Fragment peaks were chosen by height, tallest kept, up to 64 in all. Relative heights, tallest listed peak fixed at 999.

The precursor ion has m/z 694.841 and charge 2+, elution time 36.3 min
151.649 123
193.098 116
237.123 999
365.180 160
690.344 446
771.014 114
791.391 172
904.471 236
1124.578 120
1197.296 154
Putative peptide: TYGYLTPDLW[Dioxidation]K
Est. probability: 0.90
PTMs: dioxidation on W10
Elemental formula: C66H93N13O20
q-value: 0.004
Measured neutral mass: 1387.667 Da
Marked peaks: 237.123 -> a2; 365.180 -> y2; 690.344 -> y5; 791.391 -> y6; 904.471 -> y7; 1124.578 -> y9

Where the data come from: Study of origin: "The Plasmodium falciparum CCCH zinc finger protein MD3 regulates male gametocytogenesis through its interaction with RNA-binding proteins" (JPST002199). Recorded for this sample: organism: Plasmodium falciparum. The peptides come from proteins digested with trypsin. Fragmentation by HCD.